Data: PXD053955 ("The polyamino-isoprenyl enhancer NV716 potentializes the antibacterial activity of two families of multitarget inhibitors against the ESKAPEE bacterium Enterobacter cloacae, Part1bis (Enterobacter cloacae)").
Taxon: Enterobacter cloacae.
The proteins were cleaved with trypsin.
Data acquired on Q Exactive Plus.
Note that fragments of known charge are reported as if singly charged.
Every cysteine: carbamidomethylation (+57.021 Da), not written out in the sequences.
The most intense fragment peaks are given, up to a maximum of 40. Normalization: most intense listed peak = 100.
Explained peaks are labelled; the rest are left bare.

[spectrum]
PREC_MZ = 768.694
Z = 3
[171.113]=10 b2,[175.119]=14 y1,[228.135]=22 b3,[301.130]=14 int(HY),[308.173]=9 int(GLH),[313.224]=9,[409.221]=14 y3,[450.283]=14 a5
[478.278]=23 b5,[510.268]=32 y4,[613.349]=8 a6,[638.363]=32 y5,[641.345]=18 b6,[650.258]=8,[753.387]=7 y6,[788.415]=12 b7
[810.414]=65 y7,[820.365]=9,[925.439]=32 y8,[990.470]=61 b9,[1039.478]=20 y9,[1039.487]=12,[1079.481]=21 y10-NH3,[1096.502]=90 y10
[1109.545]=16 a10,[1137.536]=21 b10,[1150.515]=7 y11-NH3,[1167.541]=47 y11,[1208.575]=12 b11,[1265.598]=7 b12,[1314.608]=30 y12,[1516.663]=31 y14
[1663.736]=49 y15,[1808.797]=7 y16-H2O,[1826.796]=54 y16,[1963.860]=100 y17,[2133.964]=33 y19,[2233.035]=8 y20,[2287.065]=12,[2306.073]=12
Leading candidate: AVGLHYFSDFAGNDGDKTYAR
Assignment confidence: near certain
Not ruled out: none
Elemental formula: C103H146N28O33
Bonds covered: 18 of 20
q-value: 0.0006
Protein: Porin OmpF (ompF, A0A7H8UKZ6)
Neutral mass: 2303.060 Da